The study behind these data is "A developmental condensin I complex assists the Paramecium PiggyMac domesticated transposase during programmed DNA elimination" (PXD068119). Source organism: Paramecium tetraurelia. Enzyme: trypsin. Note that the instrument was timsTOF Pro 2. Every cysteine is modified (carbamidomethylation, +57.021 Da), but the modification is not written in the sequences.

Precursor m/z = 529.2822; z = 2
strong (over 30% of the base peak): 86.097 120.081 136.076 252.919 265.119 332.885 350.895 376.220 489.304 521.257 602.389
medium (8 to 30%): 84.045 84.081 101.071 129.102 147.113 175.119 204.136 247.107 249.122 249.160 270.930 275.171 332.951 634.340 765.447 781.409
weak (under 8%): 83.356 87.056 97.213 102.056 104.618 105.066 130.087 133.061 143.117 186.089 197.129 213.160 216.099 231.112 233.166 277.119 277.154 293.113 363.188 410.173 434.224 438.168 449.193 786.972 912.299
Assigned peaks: 136.076 imm. Y, 86.097 imm. L/I, 489.304 y5, 602.389 y6, 376.220 y4, 265.119 a2, 765.447 y7, 275.171 y3, 204.136 y2, 147.113 y1, 249.160 internal YL-CO, 129.102 y1-H2O, 84.081 imm. K-NH3, 84.045 imm. E-H2O, 438.168 b3-H2O, 293.113 b2, 277.154 internal YL, 102.056 a1, 130.087 y1-NH3
Peptide: EYYLLTAGK (prob. 99%)
Chemical formula: C50H76N10O15
Calculated mass: 1056.5492 Da
Precursor error: +0.6 ppm
Bond coverage: 7 of 8
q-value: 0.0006
Precursor neutral mass: 1056.550 Da
Order taken from the database: E1-Y2